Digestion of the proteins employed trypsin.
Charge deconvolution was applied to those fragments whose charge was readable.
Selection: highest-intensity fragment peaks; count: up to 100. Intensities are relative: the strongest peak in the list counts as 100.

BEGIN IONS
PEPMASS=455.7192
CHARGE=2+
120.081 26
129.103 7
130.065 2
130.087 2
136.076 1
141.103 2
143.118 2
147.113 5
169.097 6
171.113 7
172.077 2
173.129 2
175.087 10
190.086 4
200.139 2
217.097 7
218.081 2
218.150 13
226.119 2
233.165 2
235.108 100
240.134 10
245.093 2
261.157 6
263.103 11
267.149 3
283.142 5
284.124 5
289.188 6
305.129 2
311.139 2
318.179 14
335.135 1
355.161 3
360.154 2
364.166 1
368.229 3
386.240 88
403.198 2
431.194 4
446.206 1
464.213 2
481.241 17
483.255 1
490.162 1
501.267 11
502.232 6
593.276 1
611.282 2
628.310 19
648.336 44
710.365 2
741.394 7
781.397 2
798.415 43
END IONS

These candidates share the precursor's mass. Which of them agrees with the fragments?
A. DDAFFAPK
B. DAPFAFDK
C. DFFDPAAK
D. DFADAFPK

Best fit: C
Series b and y, matched ions: 1 for A, 4 for B, 7 for C and 3 for D.

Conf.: 0.99
Fragment annotation: 147.113 (y1 +K), 218.150 (y2 +A), 289.188 (y3 +A), 386.240 (y4 +P), 501.267 (y5 +D), 648.336 (y6 +F), 263.103 (b2 +DF), 129.103 (y1-H2O), 130.087 (y1-NH3), 200.139 (y2-H2O), 368.229 (y4-H2O), 483.255 (y5-H2O), 245.093 (b2-H2O), 235.108 (a2), 141.103 (PA-CO internal), 169.097 (PA internal), 240.134 (PAA internal), 284.124 (DPA internal), 355.161 (DPAA internal), 360.154 (FDP internal), 431.194 (FDPA internal), 120.081 (immonium F)